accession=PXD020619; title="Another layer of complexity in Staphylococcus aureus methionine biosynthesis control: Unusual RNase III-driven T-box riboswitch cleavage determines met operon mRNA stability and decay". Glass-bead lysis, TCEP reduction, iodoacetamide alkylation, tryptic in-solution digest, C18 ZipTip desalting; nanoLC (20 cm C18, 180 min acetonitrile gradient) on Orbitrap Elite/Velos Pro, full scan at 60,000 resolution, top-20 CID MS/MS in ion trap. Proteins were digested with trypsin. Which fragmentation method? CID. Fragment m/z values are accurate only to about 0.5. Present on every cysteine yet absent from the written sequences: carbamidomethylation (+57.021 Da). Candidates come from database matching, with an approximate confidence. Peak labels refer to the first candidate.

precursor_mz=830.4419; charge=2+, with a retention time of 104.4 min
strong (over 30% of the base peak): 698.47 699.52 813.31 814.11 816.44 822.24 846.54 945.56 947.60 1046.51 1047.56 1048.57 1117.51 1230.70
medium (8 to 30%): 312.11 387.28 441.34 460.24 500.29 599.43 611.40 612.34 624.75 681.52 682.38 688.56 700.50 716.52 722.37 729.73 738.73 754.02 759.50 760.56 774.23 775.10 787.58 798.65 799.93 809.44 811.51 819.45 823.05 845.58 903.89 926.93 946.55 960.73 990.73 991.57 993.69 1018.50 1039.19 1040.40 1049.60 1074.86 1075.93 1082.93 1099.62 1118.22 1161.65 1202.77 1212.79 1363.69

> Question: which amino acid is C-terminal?
Arginine, written R.

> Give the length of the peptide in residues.
A total of 15 residues.

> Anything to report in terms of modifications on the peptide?
No, none to report.

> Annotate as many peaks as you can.
312.11 -> y2 +HR; 441.34 -> y3 +E; 611.40 -> y5 +GI; 698.47 -> y6 +S; 845.58 -> y7 +F; 946.55 -> y8 +T; 1047.56 -> y9 +T; 738.73 -> y13²⁺; 500.29 -> b5; 1230.70 -> y11-NH3

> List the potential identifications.
AIIDSLTTFSGIEHR
Assignment confidence: near certain, 99%

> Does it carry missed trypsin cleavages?
There are none.